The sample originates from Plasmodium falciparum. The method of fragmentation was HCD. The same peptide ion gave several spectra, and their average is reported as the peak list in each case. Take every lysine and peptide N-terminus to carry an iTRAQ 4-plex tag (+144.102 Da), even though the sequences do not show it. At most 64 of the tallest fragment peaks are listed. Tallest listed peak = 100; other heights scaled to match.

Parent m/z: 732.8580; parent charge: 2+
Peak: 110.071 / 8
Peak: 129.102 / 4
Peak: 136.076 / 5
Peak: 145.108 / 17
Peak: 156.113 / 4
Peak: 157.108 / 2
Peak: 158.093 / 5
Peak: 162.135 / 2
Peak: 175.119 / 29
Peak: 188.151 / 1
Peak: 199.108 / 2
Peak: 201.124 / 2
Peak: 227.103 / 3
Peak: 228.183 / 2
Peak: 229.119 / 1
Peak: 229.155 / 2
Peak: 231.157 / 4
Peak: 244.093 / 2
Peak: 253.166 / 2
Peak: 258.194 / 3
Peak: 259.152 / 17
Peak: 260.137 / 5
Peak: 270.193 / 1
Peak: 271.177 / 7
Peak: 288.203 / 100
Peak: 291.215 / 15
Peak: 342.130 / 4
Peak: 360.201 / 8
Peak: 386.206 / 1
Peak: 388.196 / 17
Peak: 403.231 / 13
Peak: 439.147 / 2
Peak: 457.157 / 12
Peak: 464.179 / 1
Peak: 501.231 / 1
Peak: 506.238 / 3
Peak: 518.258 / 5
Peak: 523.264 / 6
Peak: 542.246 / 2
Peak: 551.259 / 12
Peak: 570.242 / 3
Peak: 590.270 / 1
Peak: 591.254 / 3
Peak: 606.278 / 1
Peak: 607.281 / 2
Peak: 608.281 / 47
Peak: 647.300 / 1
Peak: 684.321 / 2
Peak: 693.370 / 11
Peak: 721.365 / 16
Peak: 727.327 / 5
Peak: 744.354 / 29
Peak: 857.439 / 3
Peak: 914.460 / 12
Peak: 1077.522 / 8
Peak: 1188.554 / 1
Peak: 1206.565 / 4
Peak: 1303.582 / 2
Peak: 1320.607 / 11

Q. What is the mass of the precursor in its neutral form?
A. With 1.00728 as the proton mass, (m/z − 1.00728) × 2 = 1463.701 Da.

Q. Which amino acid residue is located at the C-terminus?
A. R (arginine).

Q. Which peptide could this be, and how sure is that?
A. NEYGIPEDDIR
Conf.: high, 99%

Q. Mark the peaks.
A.
m/z 175.119: y1
m/z 288.203: y2
m/z 403.231: y3
m/z 518.258: y4
m/z 647.300: y5
m/z 744.354: y6
m/z 857.439: y7
m/z 914.460: y8
m/z 1077.522: y9
m/z 1206.565: y10
m/z 259.152: b1
m/z 388.196: b2
m/z 551.259: b3
m/z 608.281: b4
m/z 721.365: b5
m/z 157.108: y1-H2O
m/z 158.093: y1-NH3
m/z 270.193: y2-H2O
m/z 271.177: y2-NH3
m/z 386.206: y3-NH3
m/z 501.231: y4-NH3
m/z 727.327: y6-NH3
m/z 1188.554: y10-H2O
m/z 590.270: b4-H2O
m/z 591.254: b4-NH3
m/z 231.157: a1
m/z 360.201: a2
m/z 523.264: a3
m/z 693.370: a5
m/z 199.108: internal-PE-CO
m/z 201.124: internal-DI-CO
m/z 227.103: internal-PE
m/z 229.119: internal-DI
m/z 342.130: internal-PED
m/z 457.157: internal-PEDD
m/z 570.242: internal-PEDDI
m/z 136.076: immonium Y
m/z 145.108: tag ion

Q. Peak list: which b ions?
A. b1, b2, b3, b4 and b5.